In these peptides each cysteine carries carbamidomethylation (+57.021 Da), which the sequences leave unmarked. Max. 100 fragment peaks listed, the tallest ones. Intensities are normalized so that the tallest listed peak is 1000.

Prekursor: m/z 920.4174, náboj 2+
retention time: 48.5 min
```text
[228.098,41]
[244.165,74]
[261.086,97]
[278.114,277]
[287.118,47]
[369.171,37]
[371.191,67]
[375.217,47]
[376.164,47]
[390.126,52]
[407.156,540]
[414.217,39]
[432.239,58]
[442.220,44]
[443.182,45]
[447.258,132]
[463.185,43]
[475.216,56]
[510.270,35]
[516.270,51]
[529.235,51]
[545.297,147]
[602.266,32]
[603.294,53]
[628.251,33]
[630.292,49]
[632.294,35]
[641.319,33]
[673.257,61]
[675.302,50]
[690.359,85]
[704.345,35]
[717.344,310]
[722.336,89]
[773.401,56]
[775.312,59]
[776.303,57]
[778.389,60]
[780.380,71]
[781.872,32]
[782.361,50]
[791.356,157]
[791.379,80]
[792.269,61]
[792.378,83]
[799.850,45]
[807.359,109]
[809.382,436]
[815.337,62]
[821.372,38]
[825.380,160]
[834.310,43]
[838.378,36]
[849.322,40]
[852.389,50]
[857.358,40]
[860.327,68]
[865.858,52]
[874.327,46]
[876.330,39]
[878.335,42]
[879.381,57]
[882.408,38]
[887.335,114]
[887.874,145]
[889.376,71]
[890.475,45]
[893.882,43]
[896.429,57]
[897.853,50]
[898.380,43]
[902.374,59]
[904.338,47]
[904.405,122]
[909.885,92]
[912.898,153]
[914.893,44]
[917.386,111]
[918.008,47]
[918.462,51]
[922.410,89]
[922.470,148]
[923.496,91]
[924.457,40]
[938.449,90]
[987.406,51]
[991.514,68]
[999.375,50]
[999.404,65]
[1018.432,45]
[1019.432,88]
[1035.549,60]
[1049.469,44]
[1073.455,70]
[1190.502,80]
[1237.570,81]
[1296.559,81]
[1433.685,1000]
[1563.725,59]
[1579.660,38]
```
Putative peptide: NYEPSEEAFDIN[Deamidated]SVPK, low
Measured neutral mass: 1838.820 Da
Explained peaks: y13 (1433.685), b3 (407.156), y13++ (717.344), b2 (278.114), y5 (545.297), b2-NH3 (261.086), y2 (244.165), y9 (991.514), y7 (773.401), b3-NH3 (390.126), internal-EPSE (443.182), internal-EAFD (463.185), b7 (849.322), b14-NH3 (1579.660), y14++ (781.872)

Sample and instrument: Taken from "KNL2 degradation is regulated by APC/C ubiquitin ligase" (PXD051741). Sample from Arabidopsis thaliana. Proteolysis was carried out with trypsin. The measurements were made on maXis.